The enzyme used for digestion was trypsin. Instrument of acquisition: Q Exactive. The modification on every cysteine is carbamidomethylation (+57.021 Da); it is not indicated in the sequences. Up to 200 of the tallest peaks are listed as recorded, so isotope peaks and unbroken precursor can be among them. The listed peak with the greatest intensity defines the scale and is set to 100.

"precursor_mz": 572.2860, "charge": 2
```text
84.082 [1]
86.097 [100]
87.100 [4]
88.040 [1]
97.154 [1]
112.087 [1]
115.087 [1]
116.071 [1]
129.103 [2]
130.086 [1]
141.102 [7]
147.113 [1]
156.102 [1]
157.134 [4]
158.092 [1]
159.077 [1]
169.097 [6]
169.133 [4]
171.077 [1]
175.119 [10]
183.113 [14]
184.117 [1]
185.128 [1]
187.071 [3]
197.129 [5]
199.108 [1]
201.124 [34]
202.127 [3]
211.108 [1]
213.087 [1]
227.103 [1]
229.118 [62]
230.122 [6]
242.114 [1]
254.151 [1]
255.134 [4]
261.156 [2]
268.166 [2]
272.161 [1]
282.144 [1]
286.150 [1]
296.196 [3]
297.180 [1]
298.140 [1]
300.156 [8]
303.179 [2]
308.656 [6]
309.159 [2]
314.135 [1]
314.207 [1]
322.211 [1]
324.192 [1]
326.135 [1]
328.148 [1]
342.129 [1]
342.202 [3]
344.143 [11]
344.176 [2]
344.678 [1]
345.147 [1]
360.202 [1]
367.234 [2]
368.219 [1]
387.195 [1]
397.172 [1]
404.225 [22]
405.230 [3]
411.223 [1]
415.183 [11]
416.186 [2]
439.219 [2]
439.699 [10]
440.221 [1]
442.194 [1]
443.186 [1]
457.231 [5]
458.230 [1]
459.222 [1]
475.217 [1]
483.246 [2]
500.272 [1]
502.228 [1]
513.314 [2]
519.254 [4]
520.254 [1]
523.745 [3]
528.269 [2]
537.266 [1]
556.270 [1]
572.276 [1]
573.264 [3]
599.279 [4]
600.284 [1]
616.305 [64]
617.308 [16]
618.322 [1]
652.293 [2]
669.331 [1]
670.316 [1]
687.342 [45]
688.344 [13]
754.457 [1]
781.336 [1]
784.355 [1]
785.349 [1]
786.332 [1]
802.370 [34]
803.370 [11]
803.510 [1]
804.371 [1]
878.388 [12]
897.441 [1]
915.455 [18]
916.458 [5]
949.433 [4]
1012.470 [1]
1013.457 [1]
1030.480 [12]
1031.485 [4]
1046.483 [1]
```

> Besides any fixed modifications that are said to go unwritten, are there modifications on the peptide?
No, none to report.

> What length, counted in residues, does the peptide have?
It has 10 residues.

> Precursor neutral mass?
Taking the proton mass 1.00728 off the m/z and then multiplying by 2 gives 1142.557 Da.

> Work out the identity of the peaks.
86.097 [imm L/I], 616.305 [y5], 229.118 [b2], 687.342 [y6], 201.124 [a2], 802.370 [y7], 404.225 [y3], 915.455 [y8], 617.308 [y5 iso1], 688.344 [y6 iso1], 1030.480 [y9], 344.143 [int DLD], 803.370 [y7 iso1], 415.183 [int DLDA], 175.119 [y1], 300.156 [int LDA], 141.102 [int AP-CO], 169.097 [int AP], 308.656 [y5(2+)], 230.122 [b2 iso1], 457.231 [b4], 916.458 [y8 iso1], 1031.485 [y9 iso1], 87.100 [imm L/I iso1], 519.254 [y4], 599.279 [y5-NH3], 342.202 [b3], 187.071 [int DA], 405.230 [y3 iso1], 202.127 [a2 iso1], 303.179 [y2], 344.176 [y6(2+)], 309.159 [y5(2+) iso1], 439.219 [b4-H2O], 416.186 [int DLDA iso1], 528.269 [b5], 458.230 [b4 iso1], 213.087 [int PD], 669.331 [y6-H2O], 785.349 [y7-NH3], 345.147 [int DLD iso1], 670.316 [y6-NH3], 442.194 [int PDTQ], 804.371 [y7 iso2], 897.441 [y8-H2O], 502.228 [y4-NH3], 520.254 [y4 iso1], 387.195 [y3-NH3], 784.355 [y7-H2O], 500.272 [a5], 344.678 [y6(2+) iso1], 158.092 [y1-NH3], 314.207 [a3], 314.135 [int PDT], 440.221 [b4-H2O iso1], 112.087 [imm R-NH3], 159.077 [int DA-CO], 286.150 [y2-NH3], 600.284 [y5-NH3 iso1], 324.192 [b3-H2O], 1012.470 [y9-H2O], 1013.457 [y9-NH3], 88.040 [imm D], 211.108 [b2-H2O]

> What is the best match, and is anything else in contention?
{"LDLDAPDTQR": "99%"}
Another precursor seems to contribute: VPAPEDFEGGK, charge 2, m/z 573.28; its peaks: 147.113 [y1], 197.129 [b2], 261.156 [y3], 268.166 [b3], 537.266 [y5], 652.293 [y6], 781.336 [y7], 878.388 [y8], 949.433 [y9], 1046.483 [y10]